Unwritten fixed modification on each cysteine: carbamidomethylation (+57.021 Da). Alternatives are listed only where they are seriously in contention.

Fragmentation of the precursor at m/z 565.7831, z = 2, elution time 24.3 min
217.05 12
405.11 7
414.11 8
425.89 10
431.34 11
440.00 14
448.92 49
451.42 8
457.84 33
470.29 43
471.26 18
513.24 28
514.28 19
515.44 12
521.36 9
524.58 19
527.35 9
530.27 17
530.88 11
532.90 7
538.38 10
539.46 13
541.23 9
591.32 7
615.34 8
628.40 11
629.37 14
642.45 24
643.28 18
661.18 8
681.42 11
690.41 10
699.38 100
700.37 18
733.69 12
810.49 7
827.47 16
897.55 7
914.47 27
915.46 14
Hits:
1. SESQGTAPAFK[Label:13C(6)15N(2)] | high
Modified residues: a heavy SILAC label on K11
Chemical formula: C42[13C]6H75N11[15N]2O18
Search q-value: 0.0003
Taxon: Homo sapiens
Peaks accounted for:
217.05 12 b2
405.11 7 none
414.11 8 b4-H2O
425.89 10 none
431.34 11 none
440.00 14 none
448.92 49 y9-H2O++
451.42 8 none
457.84 33 y9++
470.29 43 y4
471.26 18 y4 13C
513.24 28 none
514.28 19 none
515.44 12 none
521.36 9 none
524.58 19 none
527.35 9 none
530.27 17 none
530.88 11 none
532.90 7 none
538.38 10 none
539.46 13 none
541.23 9 y5
591.32 7 none
615.34 8 none
628.40 11 none
629.37 14 none
642.45 24 y6
643.28 18 none
661.18 8 b7
681.42 11 y7-H2O
690.41 10 none
699.38 100 y7
700.37 18 y7 13C
733.69 12 none
810.49 7 y8-NH3
827.47 16 y8
897.55 7 y9-NH3
914.47 27 y9
915.46 14 y9 13C

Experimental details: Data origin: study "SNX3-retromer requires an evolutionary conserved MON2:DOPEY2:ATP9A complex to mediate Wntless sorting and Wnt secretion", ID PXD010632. This one is from Homo sapiens. Sample details: strain: RPE-1; material: cell lysate; extract: GFP nanotrap immunoprecipitation; silac channels: GFP (light), GFP-SNX3 (medium), GFP-SNX12 (heavy). Digested with trypsin. Spectra were recorded on LTQ Orbitrap Velos using CID fragmentation. MS2 resolution: low (0.5 m/z tolerance).